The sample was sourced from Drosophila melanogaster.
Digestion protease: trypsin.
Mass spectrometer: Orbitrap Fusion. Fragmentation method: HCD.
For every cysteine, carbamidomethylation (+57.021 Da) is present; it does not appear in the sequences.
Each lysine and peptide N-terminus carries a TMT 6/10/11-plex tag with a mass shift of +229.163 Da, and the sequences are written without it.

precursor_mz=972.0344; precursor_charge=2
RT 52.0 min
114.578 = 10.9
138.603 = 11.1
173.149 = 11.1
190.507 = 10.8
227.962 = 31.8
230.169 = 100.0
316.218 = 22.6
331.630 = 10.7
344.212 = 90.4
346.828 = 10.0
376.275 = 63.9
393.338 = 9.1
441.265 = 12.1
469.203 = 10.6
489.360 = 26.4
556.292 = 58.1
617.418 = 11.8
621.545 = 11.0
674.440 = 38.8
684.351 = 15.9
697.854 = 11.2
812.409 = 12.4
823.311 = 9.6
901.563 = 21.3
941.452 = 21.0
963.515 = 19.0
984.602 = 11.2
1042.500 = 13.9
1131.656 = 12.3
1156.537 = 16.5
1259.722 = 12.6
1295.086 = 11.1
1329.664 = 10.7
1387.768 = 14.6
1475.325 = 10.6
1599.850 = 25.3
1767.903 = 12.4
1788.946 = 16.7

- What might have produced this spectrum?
  NPDQQETNLGQIK
Estimated probability: 99%

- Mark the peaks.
  230.169 [cleaved tag] | 316.218 [a1] | 344.212 [b1] | 376.275 [y1] | 441.265 [b2] | 469.203 [internal PDQQ] | 489.360 [y2] | 556.292 [b3] | 617.418 [y3] | 674.440 [y4] | 684.351 [b4] | 812.409 [b5] | 901.563 [y6] | 941.452 [b6] | 963.515 [prec-NH3++] | 984.602 [y7-H2O] | 1042.500 [b7] | 1131.656 [y8] | 1156.537 [b8] | 1259.722 [y9] | 1387.768 [y10] | 1599.850 [y12]

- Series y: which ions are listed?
  y1, y2, y3, y4, y6, y8, y9, y10 and y12.